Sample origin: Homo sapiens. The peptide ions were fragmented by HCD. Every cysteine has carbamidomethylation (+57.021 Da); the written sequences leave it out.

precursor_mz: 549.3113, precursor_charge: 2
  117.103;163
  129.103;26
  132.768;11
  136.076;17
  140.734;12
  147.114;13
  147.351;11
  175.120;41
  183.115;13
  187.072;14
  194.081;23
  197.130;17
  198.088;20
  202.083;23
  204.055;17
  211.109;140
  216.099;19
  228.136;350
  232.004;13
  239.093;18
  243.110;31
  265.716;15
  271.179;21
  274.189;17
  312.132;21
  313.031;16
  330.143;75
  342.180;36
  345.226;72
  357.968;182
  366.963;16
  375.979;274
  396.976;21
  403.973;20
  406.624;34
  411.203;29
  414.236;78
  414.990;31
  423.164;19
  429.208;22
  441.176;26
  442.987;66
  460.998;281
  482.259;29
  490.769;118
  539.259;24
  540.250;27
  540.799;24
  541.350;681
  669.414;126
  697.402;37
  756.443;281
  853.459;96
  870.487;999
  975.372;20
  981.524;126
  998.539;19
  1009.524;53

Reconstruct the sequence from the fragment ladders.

The precursor has m/z 549.3113 and charge 2+, which gives a neutral mass of 1096.608 Da.

For the y series, read from the C-terminus and start from water plus a proton (19.018):
y1 175.120: +156.102 = R
y2 274.189: +99.069 = V
y3 345.226: +71.037 = A
y5 541.350: +196.124 = tentatively P + V, order unknown
y6 669.414: +128.064 = Q
y7 756.443: +87.029 = S
y8 870.487: +114.044 = N
y9 998.539: +128.052 = Q
From the end of the y ladder to the whole peptide (MH+): 99.08 = V

b ladder (N-terminus first), start = proton (1.007):
b2 228.136: +227.129 = tentatively A + R, or L/I + N, or Q + V, order unknown
b3 342.180: +114.044 = N

Partial sequence: VQNSQ<196.124>AVR.

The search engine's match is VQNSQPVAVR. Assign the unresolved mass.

196.124 = PV (calculated 196.121)
Whole peptide: calculated 1096.599 Da, measured 1096.608.

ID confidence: 0.99
Fragment ions: 175.120 = y1 | 197.130 = PV internal | 198.088 = SQ-H2O internal | 202.083 = NS internal | 211.109 = b2-NH3 | 216.099 = SQ internal | 228.136 = b2 | 243.110 = QN internal | 271.179 = y5^2+ | 274.189 = y2 | 312.132 = QNS-H2O internal | 330.143 = QNS internal | 342.180 = b3 | 345.226 = y3 | 411.203 = b4-H2O | 490.769 = y9-H2O^2+ | 539.259 = b5-H2O | 540.250 = b5-NH3 | 540.799 = precursor-NH3^2+ | 541.350 = y5 | 669.414 = y6 | 756.443 = y7 | 853.459 = y8-NH3 | 870.487 = y8 | 981.524 = y9-NH3 | 998.539 = y9